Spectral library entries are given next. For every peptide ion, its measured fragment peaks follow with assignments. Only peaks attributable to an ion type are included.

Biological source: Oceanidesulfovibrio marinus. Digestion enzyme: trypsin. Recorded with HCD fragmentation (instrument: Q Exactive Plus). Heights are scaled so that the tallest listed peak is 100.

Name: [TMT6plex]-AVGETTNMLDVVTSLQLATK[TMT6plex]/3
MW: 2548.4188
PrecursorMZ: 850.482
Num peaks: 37
104.053 21 immonium M
187.108 4 internal-DV-CO
201.123 11 internal-VT
215.102 5 internal-DV
216.098 4 internal-TN
230.170 17 cleaved tag
242.150 11 internal-LQ
300.191 4 internal-VVT
301.207 7 b1
329.181 5 internal-SLQ
360.158 15 internal-MLD
376.275 63 y1
386.250 5 y5-H2O^2
400.275 11 b2
430.230 4 internal-TSLQ
474.202 10 internal-NMLD
477.323 84 y2
530.350 9 y3-H2O
548.360 100 y3
586.339 16 b4
643.435 4 y4-H2O
661.444 54 y4
687.387 14 b5
771.496 6 y5-H2O
772.476 10 y5-NH3
788.434 15 b6
789.504 38 y5
902.478 41 b7
902.587 14 y6
989.618 15 y7
1033.519 24 b8
1090.667 19 y8
1146.603 13 b9
1189.741 6 y9
1261.630 31 b10
1360.698 15 b11
1459.770 9 b12
Reliability: 99%

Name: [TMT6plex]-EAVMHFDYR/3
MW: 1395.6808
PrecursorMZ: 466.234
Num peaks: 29
102.055 1 immonium E
104.053 18 immonium M
110.071 100 immonium H
112.087 3 immonium R-NH3
120.081 6 immonium F
136.075 5 immonium Y
158.092 6 y1-NH3
175.118 17 y1
230.170 9 cleaved tag
257.139 2 internal-HF-CO
269.106 3 internal-MH
285.133 4 internal-HF
321.154 5 y2-NH3
338.181 91 y2
359.211 8 b1
369.171 14 y5^2
399.211 7 b5^2
400.160 6 internal-HFD
402.253 3 a2
430.248 33 b2
453.208 9 y3
501.321 8 a3
529.317 53 b3
530.259 12 b7^2
600.276 26 y4
632.362 4 a4
660.357 39 b4
737.335 14 y5
868.374 3 y6
Reliability: 99%

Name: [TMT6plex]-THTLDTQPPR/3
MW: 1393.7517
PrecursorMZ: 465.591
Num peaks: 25
101.071 22 immonium Q
110.071 88 immonium H
112.087 16 immonium R-NH3
158.092 23 y1-NH3
175.119 97 y1
185.115 29 y3^2
230.170 36 cleaved tag
234.642 41 b2^2
276.160 41 b3-H2O^2
285.165 78 b3^2
331.218 19 b1
332.702 11 b4-H2O^2
352.197 30 y3-NH3
369.224 100 y3
390.215 32 b5-H2O^2
399.221 46 b5^2
440.739 14 b6-H2O^2
459.586 25 precursor-H2O^3
468.275 60 b2
497.282 17 y4
551.313 18 b3-H2O
569.324 28 b3
598.330 43 y5
713.357 73 y6
826.443 19 y7
Reliability: 99%